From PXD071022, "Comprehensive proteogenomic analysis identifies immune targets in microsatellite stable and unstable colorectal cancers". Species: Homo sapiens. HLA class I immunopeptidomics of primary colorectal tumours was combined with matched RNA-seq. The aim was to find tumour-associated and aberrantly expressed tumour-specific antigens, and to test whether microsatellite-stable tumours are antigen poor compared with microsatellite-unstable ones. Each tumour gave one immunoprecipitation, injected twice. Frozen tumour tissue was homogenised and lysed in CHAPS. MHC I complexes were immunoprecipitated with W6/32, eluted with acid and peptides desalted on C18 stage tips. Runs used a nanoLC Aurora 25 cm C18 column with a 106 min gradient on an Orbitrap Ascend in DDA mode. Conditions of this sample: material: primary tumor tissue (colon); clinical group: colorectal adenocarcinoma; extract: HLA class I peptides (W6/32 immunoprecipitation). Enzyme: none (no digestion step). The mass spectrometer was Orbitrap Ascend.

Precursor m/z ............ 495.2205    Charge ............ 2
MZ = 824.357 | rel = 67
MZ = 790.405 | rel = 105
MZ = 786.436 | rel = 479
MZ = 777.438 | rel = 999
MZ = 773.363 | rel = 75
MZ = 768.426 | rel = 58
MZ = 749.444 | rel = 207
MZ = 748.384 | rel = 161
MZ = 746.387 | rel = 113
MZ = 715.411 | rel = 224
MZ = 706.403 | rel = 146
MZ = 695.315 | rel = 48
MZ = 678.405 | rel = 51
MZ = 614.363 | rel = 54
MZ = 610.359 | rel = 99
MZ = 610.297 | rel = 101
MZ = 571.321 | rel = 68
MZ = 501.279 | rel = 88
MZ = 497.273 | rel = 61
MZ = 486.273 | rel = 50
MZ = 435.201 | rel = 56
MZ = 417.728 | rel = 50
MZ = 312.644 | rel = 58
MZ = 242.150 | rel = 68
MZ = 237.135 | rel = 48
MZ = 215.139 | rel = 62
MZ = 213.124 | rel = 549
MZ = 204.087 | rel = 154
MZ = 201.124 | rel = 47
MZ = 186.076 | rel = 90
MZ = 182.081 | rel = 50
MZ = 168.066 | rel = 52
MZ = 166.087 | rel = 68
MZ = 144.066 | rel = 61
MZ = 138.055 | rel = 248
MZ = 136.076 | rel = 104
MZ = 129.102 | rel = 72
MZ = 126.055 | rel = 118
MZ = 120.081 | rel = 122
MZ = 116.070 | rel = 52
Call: VHSAEGNEF [fairly high]
Formula: C42H60N12O16
Mass error: +1.4 ppm
Matched intensity: 7%
Cleavages seen: 3 of 8
Observed mass: 988.426 Da
Assigned peaks:
mz,ion
166.087,y1
237.135,b2
695.315,b7
824.357,b8
120.081,Imm-F